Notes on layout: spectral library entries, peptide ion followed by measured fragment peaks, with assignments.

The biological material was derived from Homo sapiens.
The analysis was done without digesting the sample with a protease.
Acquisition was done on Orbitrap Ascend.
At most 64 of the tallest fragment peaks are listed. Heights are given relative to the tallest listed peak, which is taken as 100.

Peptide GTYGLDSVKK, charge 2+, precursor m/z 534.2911
110.072 / 1 | 113.071 / 3 | 119.049 / 2 | 120.081 / 3 | 128.107 / 1
131.082 / 4 (a2) | 132.102 / 1 | 135.035 / 2 | 136.076 / 31 (Imm-Y) | 141.066 / 1 (b2-H2O)
147.113 / 5 (y1) | 159.077 / 3 (b2) | 159.113 / 2 | 173.129 / 13 | 175.108 / 2
184.073 / 2 | 193.098 / 1 (int(YG-CO)) | 201.124 / 2 | 203.104 / 2 | 221.093 / 3 (int(YG))
237.124 / 3 | 249.124 / 1 | 257.197 / 8 (y2-H2O) | 259.165 / 5 | 261.156 / 2
275.208 / 5 (y2) | 276.135 / 3 | 304.130 / 4 (b3-H2O) | 307.141 / 1 | 307.596 / 1
373.725 / 2 (y7^2) | 379.161 / 3 (b4) | 419.694 / 9 | 433.740 / 5 | 444.250 / 2
449.204 / 2 (int(YGLD)) | 454.232 / 1 | 461.310 / 5 (y4) | 464.251 / 2 | 469.229 / 2
477.281 / 2 | 477.754 / 3 | 484.262 / 2 | 502.799 / 3 | 516.281 / 2
516.778 / 3 | 576.336 / 14 (y5) | 590.360 / 4 | 689.420 / 13 (y6) | 719.406 / 5
746.441 / 59 (y7) | 849.446 / 2 | 857.453 / 2 | 865.467 / 4 | 866.470 / 15
867.348 / 2 | 909.505 / 100 (y8) | 937.413 / 2 | 937.947 / 2 | 938.465 / 3
988.510 / 4 | 1010.552 / 11 (y9) | 1049.563 / 23 | 1067.575 / 100 (prec)
Reliability: secure, 99%